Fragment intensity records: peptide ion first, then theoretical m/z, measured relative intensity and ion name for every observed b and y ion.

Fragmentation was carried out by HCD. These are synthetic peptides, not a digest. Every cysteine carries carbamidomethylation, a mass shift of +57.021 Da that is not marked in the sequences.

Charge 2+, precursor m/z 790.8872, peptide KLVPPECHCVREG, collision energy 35
• [242.186]=0.044 "b(2)"
• [341.255]=0.166 "b(3)"
• [361.183]=0.020 "y(3)"
• [379.174]=0.013 "y(6)++"
• [459.189]=0.016 "y(7)++"
• [460.251]=0.011 "y(4)"
• [523.711]=0.017 "y(8)++"
• [572.237]=0.299 "y(9)++"
• [620.282]=0.041 "y(5)"
• [620.763]=1.000 "y(10)++"
• [670.298]=0.025 "y(11)++"
• [757.341]=0.048 "y(6)"
• [917.372]=0.074 "y(7)"
• [1046.414]=0.044 "y(8)"
• [1143.467]=0.203 "y(9)"
• [1240.520]=0.505 "y(10)"
• [1339.588]=0.028 "y(11)"
• [1452.672]=0.012 "y(12)"

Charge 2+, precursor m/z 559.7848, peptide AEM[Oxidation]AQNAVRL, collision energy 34
• [132.102]=0.077 "y(1)"
• [201.087]=0.354 "b(2)"
• [288.203]=0.342 "y(2)"
• [348.122]=0.308 "b(3)"
• [387.271]=0.190 "y(3)"
• [458.309]=0.208 "y(4)"
• [459.745]=0.047 "y(8)++"
• [572.352]=0.543 "y(5)"
• [700.410]=0.642 "y(6)"
• [732.298]=0.027 "b(7)"
• [771.447]=1.000 "y(7)"
• [918.483]=0.293 "y(8)"

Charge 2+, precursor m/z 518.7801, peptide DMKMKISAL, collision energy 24
• [132.102]=0.095 "y(1)"
• [203.139]=0.097 "y(2)"
• [247.075]=0.090 "b(2)"
• [290.171]=0.060 "y(3)"
• [374.198]=0.008 "b(6)++"
• [375.170]=0.039 "b(3)"
• [395.746]=0.404 "y(7)++"
• [417.714]=0.023 "b(7)++"
• [461.267]=1.000 "y(8)++"
• [506.210]=0.061 "b(4)"
• [531.350]=0.086 "y(5)"
• [634.305]=0.032 "b(5)"
• [662.391]=0.266 "y(6)"
• [747.389]=0.067 "b(6)"
• [790.486]=0.173 "y(7)"
• [834.421]=0.043 "b(7)"
• [905.458]=0.044 "b(8)"

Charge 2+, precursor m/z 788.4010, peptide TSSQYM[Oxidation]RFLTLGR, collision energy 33
• [175.119]=1.000 "y(1)"
• [232.140]=0.347 "y(2)"
• [345.224]=0.320 "y(3)"
• [404.178]=0.274 "b(4)"
• [431.767]=0.146 "y(7)++"
• [446.272]=0.412 "y(4)"
• [559.356]=0.353 "y(5)"
• [706.425]=0.516 "y(6)"
• [1401.683]=0.149 "b(12)"